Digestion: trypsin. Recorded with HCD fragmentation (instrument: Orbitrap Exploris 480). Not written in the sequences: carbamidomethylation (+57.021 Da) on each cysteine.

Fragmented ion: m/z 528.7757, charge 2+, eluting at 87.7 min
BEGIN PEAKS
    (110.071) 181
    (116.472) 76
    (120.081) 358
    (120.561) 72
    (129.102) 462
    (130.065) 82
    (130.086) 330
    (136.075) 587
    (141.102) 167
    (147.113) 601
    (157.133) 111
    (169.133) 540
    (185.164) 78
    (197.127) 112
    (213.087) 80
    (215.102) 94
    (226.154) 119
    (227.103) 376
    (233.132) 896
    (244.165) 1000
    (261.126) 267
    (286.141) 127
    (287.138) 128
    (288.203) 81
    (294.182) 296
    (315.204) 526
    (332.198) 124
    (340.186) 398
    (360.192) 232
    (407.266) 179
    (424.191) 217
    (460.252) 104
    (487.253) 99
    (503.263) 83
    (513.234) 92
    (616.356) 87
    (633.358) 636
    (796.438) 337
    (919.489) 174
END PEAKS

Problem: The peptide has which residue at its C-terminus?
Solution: Lysine (K).

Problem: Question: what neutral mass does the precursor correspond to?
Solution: 1055.537 Da, calculated as (m/z − 1.00728) × 2.

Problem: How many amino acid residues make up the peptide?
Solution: Its length is 8 residues.

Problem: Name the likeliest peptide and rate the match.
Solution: M(+15.99)LYPELFK
Certainty: very strong

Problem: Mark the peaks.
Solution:
147.113  y1
294.182  y2
407.266  y3
633.358  y5
796.438  y6
261.126  b2
424.191  b3
129.102  y1-H2O
130.086  y1-NH3
197.127  b2-CH4SO
360.192  b3-CH4SO
233.132  a2
227.103  internal PE
340.186  internal PEL
487.253  internal PELF
120.081  immonium F
136.075  immonium Y

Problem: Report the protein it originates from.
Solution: Ferritin-like domain-containing protein (Rmet_0077, Q1LSB3), residues 1 to 8.

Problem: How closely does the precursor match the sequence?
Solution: The theoretical m/z is 528.7754, which gives an error of +0.7 ppm.

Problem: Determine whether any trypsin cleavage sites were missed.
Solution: Missed cleavages: none.